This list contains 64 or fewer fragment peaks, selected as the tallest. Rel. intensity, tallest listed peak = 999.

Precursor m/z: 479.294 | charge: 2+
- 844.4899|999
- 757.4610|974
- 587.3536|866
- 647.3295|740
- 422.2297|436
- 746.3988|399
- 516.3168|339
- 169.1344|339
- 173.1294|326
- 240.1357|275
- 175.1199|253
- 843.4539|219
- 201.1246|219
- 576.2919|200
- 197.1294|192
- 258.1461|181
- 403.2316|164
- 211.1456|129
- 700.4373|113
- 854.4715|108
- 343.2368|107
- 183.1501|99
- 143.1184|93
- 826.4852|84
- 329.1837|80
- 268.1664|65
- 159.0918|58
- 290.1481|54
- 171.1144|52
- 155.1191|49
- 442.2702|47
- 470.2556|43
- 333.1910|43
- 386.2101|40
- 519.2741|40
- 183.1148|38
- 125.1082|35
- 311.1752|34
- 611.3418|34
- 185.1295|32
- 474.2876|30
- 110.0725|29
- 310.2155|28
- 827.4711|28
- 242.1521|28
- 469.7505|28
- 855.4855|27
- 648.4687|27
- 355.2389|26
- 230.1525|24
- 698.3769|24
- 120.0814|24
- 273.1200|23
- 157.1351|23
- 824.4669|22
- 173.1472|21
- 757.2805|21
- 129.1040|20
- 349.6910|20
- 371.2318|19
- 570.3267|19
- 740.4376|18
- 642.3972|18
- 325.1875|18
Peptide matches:
1) LSGLALLDR, 99%
Modified residues: none | Bonds covered: 8 of 8 | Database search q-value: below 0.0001
Identified fragments: 143.1184 -> GL-CO internal, 157.1351 -> LA-CO internal, 171.1144 -> GL internal, 173.1294 -> a2, 175.1199 -> y1, 183.1148 -> b2-H2O, 185.1295 -> LA internal, 201.1246 -> b2, 230.1525 -> a3, 240.1357 -> b3-H2O, 242.1521 -> GLA internal, 258.1461 -> b3, 273.1200 -> y2-NH3, 290.1481 -> y2, 329.1837 -> SGLA internal, 343.2368 -> a4, 355.2389 -> GLAL internal, 371.2318 -> b4, 386.2101 -> y3-NH3, 403.2316 -> y3, 442.2702 -> b5, 516.3168 -> y4, 570.3267 -> y5-NH3, 587.3536 -> y5, 700.4373 -> y6, 740.4376 -> y7-NH3, 757.4610 -> y7, 826.4852 -> y8-H2O, 827.4711 -> y8-NH3, 844.4899 -> y8

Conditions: Sample details: material: cells; genotype: wild type; treatment: electron donor: methanol; dose: 20 mM; medium: sulfate basal medium with cobalt and vitamin B12; time: mid-exponential phase. The protein sample was treated with trypsin for digestion. MS/MS on Orbitrap Exploris 480, fragmentation by HCD.